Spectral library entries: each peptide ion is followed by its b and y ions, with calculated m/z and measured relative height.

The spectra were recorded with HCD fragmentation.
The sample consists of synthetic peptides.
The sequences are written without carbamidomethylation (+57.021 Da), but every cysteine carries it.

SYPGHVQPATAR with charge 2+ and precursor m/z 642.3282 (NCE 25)
175.119	1	y1
251.103	2	b2
440.243	6	y8++
515.294	6	y5
517.281	100	y10++
542.236	2	b5
598.812	2	y11++
641.304	2	b6
643.352	7	y6
742.421	6	y7
769.363	2	b7
879.480	2	y8
936.501	2	y9
1033.554	6	y10

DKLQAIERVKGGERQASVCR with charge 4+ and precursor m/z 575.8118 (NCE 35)
175.119	10	y1
244.129	16	b2
335.150	1	y2
357.213	10	b3
416.547	1	y11+++
434.218	1	y3
438.727	5	y7++
477.772	1	b8++
485.272	1	b4
501.604	6	y13+++
503.248	1	y8++
521.250	2	y4
527.306	1	b9++
527.634	1	b14+++
531.759	1	y9++
544.618	3	y14+++
556.309	1	b5
560.270	5	y10++
570.320	2	b15+++
582.313	9	y15+++
592.287	2	y5
605.992	37	y16+++
623.010	1	b17+++
624.317	4	y11++
648.678	84	y17+++
656.032	2	b18+++
673.852	3	y12++
686.373	100	y18+++
712.896	1	b13++
720.346	3	y6
729.071	1	y19+++

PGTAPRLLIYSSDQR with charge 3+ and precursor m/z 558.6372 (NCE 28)
155.081	23	b2
175.119	4	y1
256.129	7	b3
303.178	64	y2
327.166	9	b4
378.170	7	y6++
403.748	23	b8++
418.204	4	y3
460.290	19	b9++
505.237	13	y4
541.821	6	b10++
592.269	31	y5
625.846	3	y10++
674.373	36	y11++
686.367	27	b13++
709.891	20	y12++
755.332	31	y6
760.415	43	y13++
788.926	100	y14++
806.488	12	b8
868.416	5	y7
919.572	13	b9

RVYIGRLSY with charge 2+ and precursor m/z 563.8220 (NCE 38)
182.081	66	y1
256.177	9	b2
269.113	60	y2
373.227	80	b6++
419.240	30	b3
429.769	10	b7++
473.285	26	b8++
532.324	50	b4
589.346	41	b5
595.320	27	y5
708.404	66	y6
871.467	100	y7
970.536	66	y8

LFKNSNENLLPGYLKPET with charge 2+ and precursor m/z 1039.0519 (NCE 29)
249.108	4	y2
261.160	4	b2
346.161	86	y3
389.255	4	b3
474.256	36	y4
503.298	12	b4
587.340	8	y5
590.330	4	b5
704.373	3	b6
745.886	2	b13++
750.403	3	y6
802.428	1	b14++
807.425	4	y7
833.415	7	b7
866.475	2	b15++
904.477	100	y8
908.976	14	y16++
915.001	3	b16++
947.458	7	b8
979.523	4	b17++
982.510	4	y17++
1017.562	15	y9
1060.542	18	b9
1130.646	4	y10
1173.626	55	b10
1244.688	6	y11
1270.679	2	b11
1327.700	3	b12
1373.731	3	y12
1487.774	4	y13
1490.764	8	b13
1574.806	6	y14
1603.848	8	b14
1688.849	8	y15
1731.943	10	b15

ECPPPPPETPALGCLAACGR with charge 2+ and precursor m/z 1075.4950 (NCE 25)
232.140	2	y2
290.081	17	b2
387.133	6	b3
392.171	3	y3
484.186	12	b4
534.245	2	y5
581.239	8	b5
833.906	50	y16++
864.381	5	y8
882.432	18	y17++
930.958	100	y18++
1005.435	2	b9
1145.555	7	y11
1246.603	5	y12
1472.698	2	y14
1569.751	9	y15
1666.804	8	y16
1763.857	6	y17

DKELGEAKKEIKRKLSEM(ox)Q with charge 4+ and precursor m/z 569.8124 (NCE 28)
147.076	76	y1
244.129	27	b2
294.112	12	y2
373.172	18	b3
469.266	3	y11+++
486.256	9	b4
500.277	6	b9++
509.295	3	b13+++
535.643	50	y13+++
543.277	2	b5
564.798	10	b10++
574.826	7	y9++
578.657	3	y14+++
589.688	9	b15+++
597.665	18	y15+++
635.359	40	y16+++
639.348	7	y10++
661.713	16	b17+++
678.373	100	y17+++
703.395	19	y11++
710.724	81	b18+++
743.357	4	b7
767.443	4	y12++
802.961	5	y13++

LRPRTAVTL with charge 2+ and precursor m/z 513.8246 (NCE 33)
132.102	5	y1
233.150	17	y2
262.177	2	b4++
270.192	9	b2
312.701	2	b5++
332.218	1	y3
348.219	3	b6++
379.232	1	y7++
397.753	5	b7++
448.277	8	b8++
457.283	100	y8++
660.404	1	y6
695.431	1	b6
757.457	30	y7
794.500	1	b7
913.558	1	y8

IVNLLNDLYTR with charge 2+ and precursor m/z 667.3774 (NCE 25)
175.119	5	y1
213.160	51	b2
276.167	11	y2
327.203	73	b3
439.230	17	y3
440.287	41	b4
447.738	1	y7++
504.280	2	y8++
552.314	13	y4
553.371	12	b5
561.301	18	y9++
610.835	7	y10++
667.341	12	y5
781.384	92	y6
894.468	98	y7
1007.552	29	y8
1058.588	1	b9
1121.595	100	y9
1159.636	1	b10
1220.663	6	y10

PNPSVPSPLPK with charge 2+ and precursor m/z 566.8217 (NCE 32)
147.113	2	y1
212.103	76	b2
244.166	24	y2
309.156	1	b3
319.697	4	y6++
357.250	1	y3
369.231	1	y7++
396.188	3	b4
454.302	14	y4
461.274	21	y9++
495.256	2	b5
518.295	2	y10++
541.334	3	y5
638.387	79	y6
737.456	12	y7
824.488	13	y8
889.478	2	b9
921.540	100	y9
1035.583	5	y10

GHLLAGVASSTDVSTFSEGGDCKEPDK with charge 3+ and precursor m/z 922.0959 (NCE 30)
147.113	7	y1
195.088	87	b2
262.140	4	y2
308.172	100	b3
359.193	41	y3
388.684	1	y6++
421.256	28	b4
488.235	7	y4
492.293	32	b5
503.219	2	y9++
549.314	12	b6
555.283	4	b12++
567.740	1	y10++
611.256	6	y11++
616.330	2	y5
648.383	25	b7
684.790	5	y12++
719.420	15	b8
735.314	2	y13++
776.361	18	y6
778.830	4	y14++
806.452	6	b9
828.365	6	y15++
891.388	4	y7
936.402	2	y17++
948.409	7	y8
979.918	5	y18++
994.532	2	b11
1005.431	29	y9
1023.434	12	y19++
1058.952	18	y20++
1108.487	7	y21++
1109.559	14	b12
1134.473	10	y10
1136.997	21	y22++
1172.516	22	y23++
1203.547	2	b24++
1208.627	5	b13
1221.505	25	y11
1229.058	16	y24++
1285.600	6	y25++
1295.659	2	b14
1368.574	13	y12
1469.621	9	y13
1556.653	14	y14
1655.722	2	y15
1871.796	1	y17

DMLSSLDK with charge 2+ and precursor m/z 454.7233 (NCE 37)
147.113	44	y1
247.075	45	b2
262.140	100	y2
360.159	2	b3
375.224	31	y3
462.256	35	y4
549.288	75	y5
662.372	49	y6
793.412	1	y7

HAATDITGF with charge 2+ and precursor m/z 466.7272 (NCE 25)
166.086	100	y1
209.103	11	b2
223.108	100	y2
280.140	5	b3
305.153	1	b6++
324.155	24	y3
355.677	12	b7++
381.188	3	b4
496.215	52	b5
609.299	71	b6
710.347	59	b7
767.368	42	b8